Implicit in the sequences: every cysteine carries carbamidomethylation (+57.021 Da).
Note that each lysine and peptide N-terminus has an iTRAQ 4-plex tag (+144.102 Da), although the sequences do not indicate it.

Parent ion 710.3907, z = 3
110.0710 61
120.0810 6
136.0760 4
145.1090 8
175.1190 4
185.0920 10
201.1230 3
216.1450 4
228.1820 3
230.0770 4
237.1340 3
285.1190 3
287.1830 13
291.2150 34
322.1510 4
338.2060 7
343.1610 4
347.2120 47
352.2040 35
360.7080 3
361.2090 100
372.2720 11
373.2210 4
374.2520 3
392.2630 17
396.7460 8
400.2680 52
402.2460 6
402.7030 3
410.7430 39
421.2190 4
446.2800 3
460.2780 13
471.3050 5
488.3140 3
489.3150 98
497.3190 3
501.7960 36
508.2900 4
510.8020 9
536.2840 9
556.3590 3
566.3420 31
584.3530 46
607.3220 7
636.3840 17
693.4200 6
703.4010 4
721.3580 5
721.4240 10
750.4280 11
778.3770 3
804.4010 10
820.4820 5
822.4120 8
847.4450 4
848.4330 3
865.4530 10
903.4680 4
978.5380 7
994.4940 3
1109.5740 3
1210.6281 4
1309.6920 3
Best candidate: AALPSHVVTMLDNFPTK (secure, 99%)
Calculated monoisotopic mass: 2128.1594 Da
Error: -4.3 ppm
Bonds covered: 16 of 16
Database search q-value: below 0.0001
Explained peaks: [(361.2090, "b6^2+"), (489.3150, "y3"), (110.0710, "imm H"), (400.2680, "b3"), (584.3530, "b5"), (410.7430, "b7^2+"), (501.7960, "b9-H2O^2+"), (352.2040, "b6-H2O^2+"), (291.2150, "y1"), (566.3420, "b5-H2O"), (392.2630, "y2"), (636.3840, "y4"), (460.2780, "b8^2+"), (287.1830, "b2"), (750.4280, "y5"), (372.2720, "a3"), (185.0920, "PS internal"), (865.4530, "y6"), (510.8020, "b9^2+"), (145.1090, "intact tag"), (978.5380, "y7"), (120.0810, "imm F"), (471.3050, "y3-H2O"), (820.4820, "b7"), (1210.6281, "y9"), (703.4010, "b6-H2O"), (421.2190, "PSHV internal"), (322.1510, "PSH internal"), (230.0770, "DN internal"), (216.1450, "b1"), (343.1610, "LDN internal"), (847.4450, "y6-H2O"), (374.2520, "y2-H2O"), (497.3190, "b4"), (1309.6920, "y10"), (1109.5740, "y8"), (848.4330, "y6-NH3"), (556.3590, "a5"), (237.1340, "HV internal"), (201.1230, "VT internal")]

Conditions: The analysed material came from Mus musculus. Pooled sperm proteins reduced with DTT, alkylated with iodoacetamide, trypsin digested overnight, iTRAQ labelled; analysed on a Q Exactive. Recorded for this sample: material: sperm; itraq mix: Cmtm4 knockout and wild type. Protease: trypsin. Measured on Q Exactive.